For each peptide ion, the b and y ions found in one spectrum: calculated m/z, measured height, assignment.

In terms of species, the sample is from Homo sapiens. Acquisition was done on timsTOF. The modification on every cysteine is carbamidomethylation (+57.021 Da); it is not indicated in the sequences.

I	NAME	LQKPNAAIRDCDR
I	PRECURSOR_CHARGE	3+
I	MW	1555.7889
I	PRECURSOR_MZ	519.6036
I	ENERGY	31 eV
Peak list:
242.150/30 [b2]
450.177/20 [y3]
545.757/19 [y9++]
565.203/12 [y4]
581.341/19 [b5]
594.283/100 [y10++]
658.330/25 [y11++]
722.360/42 [y12++]
834.389/10 [y6]

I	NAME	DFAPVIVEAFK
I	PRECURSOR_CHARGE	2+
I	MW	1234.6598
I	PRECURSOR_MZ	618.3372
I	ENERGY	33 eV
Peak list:
263.103/36 [b2]
334.140/57 [b3]
365.218/61 [y3]
431.193/53 [b4]
494.261/29 [y4]
593.329/46 [y5]
643.345/55 [b6]
706.413/100 [y6]
805.482/64 [y7]
902.535/51 [y8]
973.572/29 [y9]

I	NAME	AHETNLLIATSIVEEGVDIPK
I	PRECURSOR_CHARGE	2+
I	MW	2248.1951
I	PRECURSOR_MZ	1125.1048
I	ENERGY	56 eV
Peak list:
338.146/75 [b3]
439.194/35 [b4]
472.277/27 [y4]
553.237/100 [b5]
666.321/44 [b6]
757.409/37 [y7]
779.405/45 [b7]
892.489/50 [b8]
963.526/64 [b9]
1064.573/65 [b10]
1264.690/18 [b12]

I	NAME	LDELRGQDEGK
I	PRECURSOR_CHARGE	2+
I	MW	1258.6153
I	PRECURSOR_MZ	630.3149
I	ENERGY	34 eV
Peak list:
358.161/98 [b3]
448.204/66 [y4]
633.284/100 [y6]
789.385/40 [y7]
812.426/26 [b7]
902.469/60 [y8]
927.453/50 [b8]
1031.512/50 [y9]
1113.517/53 [b10]

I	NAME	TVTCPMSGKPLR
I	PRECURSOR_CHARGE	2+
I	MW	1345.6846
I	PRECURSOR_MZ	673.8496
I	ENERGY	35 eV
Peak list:
302.171/15 [b3]
385.256/43 [y3]
462.202/32 [b4]
513.351/8 [y4]
559.254/23 [b5]
570.372/19 [y5]
657.404/24 [y6]
788.445/28 [y7]
885.497/100 [y8]
1045.528/7 [y9]
1146.576/23 [y10]
1172.580/10 [b11]

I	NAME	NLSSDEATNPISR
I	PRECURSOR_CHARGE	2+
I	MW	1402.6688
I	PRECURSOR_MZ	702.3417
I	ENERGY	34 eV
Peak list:
228.134/43 [b2]
262.151/47 [y2]
315.166/23 [b3]
402.198/29 [b4]
472.288/85 [y4]
517.225/20 [b5]
586.331/43 [y5]
646.268/71 [b6]
687.378/71 [y6]
717.305/30 [b7]
758.416/100 [y7]
887.458/16 [y8]
932.396/12 [b9]
1002.485/24 [y9]
1089.517/51 [y10]
1176.549/59 [y11]

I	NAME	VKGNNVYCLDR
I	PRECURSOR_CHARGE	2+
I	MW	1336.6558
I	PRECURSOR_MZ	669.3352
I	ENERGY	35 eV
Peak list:
403.230/20 [y3]
563.261/78 [y4]
612.346/57 [b6]
726.324/70 [y5]
775.410/51 [b7]
825.392/39 [y6]
939.435/29 [y7]
1053.478/65 [y8]
1110.500/100 [y9]

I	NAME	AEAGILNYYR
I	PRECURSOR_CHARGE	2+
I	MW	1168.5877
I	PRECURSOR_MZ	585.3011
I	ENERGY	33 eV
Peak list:
272.124/33 [b3]
329.146/26 [b4]
615.289/39 [y4]
728.373/100 [y5]
841.457/8 [y6]
898.478/92 [y7]
969.515/56 [y8]
1098.558/16 [y9]

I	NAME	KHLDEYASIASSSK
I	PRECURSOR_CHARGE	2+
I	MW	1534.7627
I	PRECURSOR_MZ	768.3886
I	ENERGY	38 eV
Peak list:
379.245/49 [b3]
479.246/72 [y5]
494.272/100 [b4]
857.415/9 [b7]
913.463/50 [y9]
1270.616/75 [y12]

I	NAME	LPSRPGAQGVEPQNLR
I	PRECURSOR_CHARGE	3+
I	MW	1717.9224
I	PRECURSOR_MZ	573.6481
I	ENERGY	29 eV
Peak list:
288.203/26 [y2]
314.182/34 [y5++]
378.704/22 [y6++]
402.246/26 [y3]
432.738/20 [b9++]
454.277/29 [b4]
482.272/41 [b10++]
530.305/12 [y4]
546.793/41 [b11++]
556.296/7 [y10++]
595.320/25 [b12++]
608.352/22 [b6]
627.357/100 [y5]
633.333/26 [y12++]
679.389/3 [b7]
711.384/17 [y13++]
754.900/46 [y14++]
756.400/22 [y6]
803.426/82 [y15++]
807.447/16 [b8]
855.468/16 [y7]
864.469/24 [b9]
912.490/19 [y8]
963.537/3 [b10]
1092.580/15 [b11]
1265.660/17 [y12]
1431.734/20 [b14]

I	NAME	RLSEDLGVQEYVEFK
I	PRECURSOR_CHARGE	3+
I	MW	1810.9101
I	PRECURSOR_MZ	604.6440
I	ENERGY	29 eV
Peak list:
423.224/75 [y3]
486.267/55 [b4]
522.292/99 [y4]
601.294/50 [b5]
685.356/57 [y5]
714.378/56 [b6]
814.398/100 [y6]
870.468/19 [b8]

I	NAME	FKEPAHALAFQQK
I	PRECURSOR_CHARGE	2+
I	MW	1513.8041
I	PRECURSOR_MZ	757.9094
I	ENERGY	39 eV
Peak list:
275.171/100 [y2]
276.171/91 [b2]
405.213/62 [b3]
550.298/60 [y4]
621.336/45 [y5]
710.362/61 [b6]
734.420/33 [y6]
805.457/74 [y7]
894.483/23 [b8]
942.516/9 [y8]
1013.553/74 [y9]
1110.605/39 [y10]
1112.589/27 [b10]

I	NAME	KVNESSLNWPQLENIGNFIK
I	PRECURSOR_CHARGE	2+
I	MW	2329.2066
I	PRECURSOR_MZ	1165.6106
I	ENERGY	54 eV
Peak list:
471.256/45 [b4]
558.288/41 [b5]
578.330/74 [y5]
645.320/60 [b6]
691.414/67 [y6]
758.404/100 [b7]
805.457/52 [y7]
872.447/58 [b8]
1047.583/12 [y9]
1058.526/53 [b9]
1272.695/34 [y11]